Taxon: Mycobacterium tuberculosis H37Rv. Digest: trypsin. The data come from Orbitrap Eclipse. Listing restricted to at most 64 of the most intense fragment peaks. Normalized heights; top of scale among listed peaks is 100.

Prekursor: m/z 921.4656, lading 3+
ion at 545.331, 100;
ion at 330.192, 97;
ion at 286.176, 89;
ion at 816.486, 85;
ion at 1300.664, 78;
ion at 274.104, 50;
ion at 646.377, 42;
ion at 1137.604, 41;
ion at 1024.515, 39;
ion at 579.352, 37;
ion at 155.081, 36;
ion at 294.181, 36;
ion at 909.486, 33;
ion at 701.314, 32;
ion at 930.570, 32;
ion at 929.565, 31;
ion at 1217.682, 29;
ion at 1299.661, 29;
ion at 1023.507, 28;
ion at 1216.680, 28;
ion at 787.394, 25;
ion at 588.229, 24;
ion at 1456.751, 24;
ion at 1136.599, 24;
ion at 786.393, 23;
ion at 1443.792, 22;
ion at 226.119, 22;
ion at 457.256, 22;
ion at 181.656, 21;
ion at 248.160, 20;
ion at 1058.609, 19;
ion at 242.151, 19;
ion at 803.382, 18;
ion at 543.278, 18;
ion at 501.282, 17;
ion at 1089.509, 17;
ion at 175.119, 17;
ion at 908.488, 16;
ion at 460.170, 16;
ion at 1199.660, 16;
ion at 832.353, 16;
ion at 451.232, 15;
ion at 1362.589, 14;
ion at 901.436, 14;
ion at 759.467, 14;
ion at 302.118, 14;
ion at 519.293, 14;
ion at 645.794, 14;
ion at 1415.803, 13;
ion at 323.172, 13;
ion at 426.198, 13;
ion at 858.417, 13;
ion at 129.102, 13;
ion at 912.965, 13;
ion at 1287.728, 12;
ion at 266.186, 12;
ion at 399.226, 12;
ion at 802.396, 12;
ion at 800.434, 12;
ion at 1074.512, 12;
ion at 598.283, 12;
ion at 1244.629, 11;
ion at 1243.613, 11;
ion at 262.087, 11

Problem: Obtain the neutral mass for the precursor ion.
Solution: In daltons, 2761.375, from (m/z − 1.00728) × 3.

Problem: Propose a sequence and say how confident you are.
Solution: SGDEAQLMTGVTGDLAGTELGLTPSLTK [very high]

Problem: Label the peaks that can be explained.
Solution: y1-H2O = 129.102; internal LAG = 242.151; y2 = 248.160; internal TGD = 274.104; internal LTPS = 399.226; b5 = 460.170; y5 = 545.331; b6 = 588.229; y6 = 646.377; b7 = 701.314; y7 = 759.467; y8 = 816.486; b8 = 832.353; y9 = 929.565; y9 13C = 930.570; y10 = 1058.609; b11 = 1089.509; y12-NH3 = 1199.660; y12 = 1216.680; y12 13C = 1217.682; y13 = 1287.728; y26-H2O^2 = 1300.664; b14 = 1362.589

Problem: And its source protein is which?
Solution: 2-oxoglutarate oxidoreductase subunit KorB (korB, O53181), residues 4 to 31.

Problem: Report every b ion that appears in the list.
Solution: b5, b6, b7, b8, b11 and b14.

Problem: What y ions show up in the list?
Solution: y2, y5, y6, y7, y8, y9, y10, y12 and y13.

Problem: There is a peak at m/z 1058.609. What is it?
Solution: The signal at m/z 1058.609 is annotated y10: the last 10 residues (ELGLTPSLTK), charge 1+.